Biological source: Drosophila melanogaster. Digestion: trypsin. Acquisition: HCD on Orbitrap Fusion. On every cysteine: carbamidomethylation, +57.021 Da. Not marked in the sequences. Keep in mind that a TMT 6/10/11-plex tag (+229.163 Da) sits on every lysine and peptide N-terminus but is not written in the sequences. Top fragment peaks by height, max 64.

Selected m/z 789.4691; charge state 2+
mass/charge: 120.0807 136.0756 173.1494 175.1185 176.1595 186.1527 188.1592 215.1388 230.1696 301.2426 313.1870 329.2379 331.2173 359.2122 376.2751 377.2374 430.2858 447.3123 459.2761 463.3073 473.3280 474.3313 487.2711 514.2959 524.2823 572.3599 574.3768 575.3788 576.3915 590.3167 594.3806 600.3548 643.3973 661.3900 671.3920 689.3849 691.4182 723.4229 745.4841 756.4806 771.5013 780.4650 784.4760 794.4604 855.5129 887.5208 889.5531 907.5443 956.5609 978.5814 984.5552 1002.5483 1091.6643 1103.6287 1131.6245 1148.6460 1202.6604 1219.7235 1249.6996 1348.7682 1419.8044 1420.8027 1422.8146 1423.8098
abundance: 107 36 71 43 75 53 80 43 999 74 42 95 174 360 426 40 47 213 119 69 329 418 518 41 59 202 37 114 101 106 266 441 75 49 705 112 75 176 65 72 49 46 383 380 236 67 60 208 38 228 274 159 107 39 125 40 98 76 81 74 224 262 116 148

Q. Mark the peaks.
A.
| m/z | ion |
|---|---|
| 120.0807 | F immonium |
| 230.1696 | tag ion |
| 313.1870 | int QLA |
| 331.2173 | a1+ |
| 359.2122 | b1+ |
| 376.2751 | y1+ |
| 430.2858 | y2-NH3+ |
| 447.3123 | y2+ |
| 459.2761 | a2+ |
| 487.2711 | b2+ |
| 572.3599 | a3+ |
| 594.3806 | y3+ |
| 600.3548 | b3+ |
| 643.3973 | a4+ |
| 671.3920 | b4+ |
| 723.4229 | y4+ |
| 756.4806 | a5+ |
| 780.4650 | p-H2O++ |
| 784.4760 | b5+ |
| 794.4604 | y5+ |
| 855.5129 | b6+ |
| 907.5443 | y6+ |
| 956.5609 | a7+ |
| 978.5814 | y7+ |
| 984.5552 | b7+ |
| 1091.6643 | y8+ |
| 1103.6287 | a8+ |
| 1131.6245 | b8+ |
| 1202.6604 | b9+ |
| 1219.7235 | y9+ |

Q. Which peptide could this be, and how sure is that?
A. EQLAIAEFAK
Confidence in the match: 0.99

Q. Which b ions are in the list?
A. b1, b2, b3, b4, b5, b6, b7, b8 and b9.

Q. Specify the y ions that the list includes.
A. y1, y2, y3, y4, y5, y6, y7, y8 and y9.

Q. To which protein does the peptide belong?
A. T-complex protein 1 subunit alpha (CCT1, P12613), residues 437 to 446.